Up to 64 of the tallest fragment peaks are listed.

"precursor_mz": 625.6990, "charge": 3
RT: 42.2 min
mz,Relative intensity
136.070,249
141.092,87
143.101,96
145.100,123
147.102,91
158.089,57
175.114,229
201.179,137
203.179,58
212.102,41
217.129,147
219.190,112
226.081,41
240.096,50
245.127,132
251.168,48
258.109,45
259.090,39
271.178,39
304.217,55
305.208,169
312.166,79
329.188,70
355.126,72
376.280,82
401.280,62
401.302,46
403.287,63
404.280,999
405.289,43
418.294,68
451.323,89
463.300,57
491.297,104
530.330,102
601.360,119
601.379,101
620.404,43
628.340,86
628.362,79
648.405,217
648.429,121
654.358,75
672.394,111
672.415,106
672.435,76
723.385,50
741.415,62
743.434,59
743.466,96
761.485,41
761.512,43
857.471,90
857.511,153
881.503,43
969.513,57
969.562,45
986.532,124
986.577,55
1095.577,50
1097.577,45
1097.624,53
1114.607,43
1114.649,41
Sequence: (itraq8)-VPFIQENAAAELLR
Conf.: 0.99
PTMs: an iTRAQ 8-plex tag on the N-terminus
Chemical formula: C78[13C]7H139N22[15N]O24
Mass error: +9.8 ppm
Explained intensity: 37%
Cleavages seen: 10 of 13
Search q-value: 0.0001
Neutral mass: 1874.075 Da
Stretches of unproven order: P2-F3, L12-R14
Peak identities:
| m/z | ion |
|---|---|
| 271.178 | y2-17 |
| 376.280 | a1 |
| 401.280 | y3 |
| 404.280 | b1 |
| 530.330 | y4 |
| 601.360 | y5 |
| 620.404 | a3 |
| 648.405 | b3 |
| 672.394 | y6 |
| 743.434 | y7 |
| 743.466 | b4-18 |
| 761.485 | b4 |
| 857.471 | y8 |
| 969.513 | y9-17 |
| 986.532 | y9 |
| 1097.577 | y10-17 |
| 1114.607 | y10 |

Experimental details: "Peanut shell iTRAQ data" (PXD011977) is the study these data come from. Sample: Arachis hypogaea. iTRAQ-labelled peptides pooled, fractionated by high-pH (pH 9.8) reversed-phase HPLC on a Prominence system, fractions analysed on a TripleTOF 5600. Digestion protease: trypsin. MS instrument: TripleTOF 5600.